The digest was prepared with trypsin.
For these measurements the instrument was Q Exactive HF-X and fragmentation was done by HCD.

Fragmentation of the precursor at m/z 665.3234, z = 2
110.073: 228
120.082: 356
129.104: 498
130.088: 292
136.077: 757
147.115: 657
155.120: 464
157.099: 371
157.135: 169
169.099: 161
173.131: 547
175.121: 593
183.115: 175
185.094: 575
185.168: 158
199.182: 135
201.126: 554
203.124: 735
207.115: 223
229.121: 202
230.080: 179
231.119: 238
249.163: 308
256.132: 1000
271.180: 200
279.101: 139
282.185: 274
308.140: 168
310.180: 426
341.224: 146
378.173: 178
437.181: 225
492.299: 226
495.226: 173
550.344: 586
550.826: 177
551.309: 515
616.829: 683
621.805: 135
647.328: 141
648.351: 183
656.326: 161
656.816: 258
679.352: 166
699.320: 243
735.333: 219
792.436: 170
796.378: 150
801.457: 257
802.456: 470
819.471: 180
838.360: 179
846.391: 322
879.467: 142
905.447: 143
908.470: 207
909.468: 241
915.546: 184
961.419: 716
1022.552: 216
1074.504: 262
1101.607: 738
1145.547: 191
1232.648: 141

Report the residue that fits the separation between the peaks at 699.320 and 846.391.
With a residue mass of 147.068, phenylalanine (F) matches the gap of 147.071.

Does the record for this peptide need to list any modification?
Yes. To report: deamidation on N5.

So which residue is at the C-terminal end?
Lysine (K)

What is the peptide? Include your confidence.
SPALN(deam)FGYNSMK, 99%

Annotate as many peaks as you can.
ion	m/z
imm. F	120.082
y1-H2O	129.104
y1-NH3	130.088
imm. Y	136.077
y1	147.115
a2	157.099
b2	185.094
b3	256.132
internal PAL	282.185
y11++	621.805
y6	699.320
y7	846.391
y8	961.419
y9	1074.504
y10	1145.547

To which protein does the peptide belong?
Small ribosomal subunit protein uS12 (rpsL, A0AB35G0L6, Leuconostoc gelidum), residues 21 to 32.

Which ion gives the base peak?
That peak, m/z 256.132, is b3: the first 3 residues (SPA), charge 1+.

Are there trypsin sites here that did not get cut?
No missed sites.

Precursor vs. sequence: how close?
+18.9 ppm, based on a calculated m/z of 665.3108.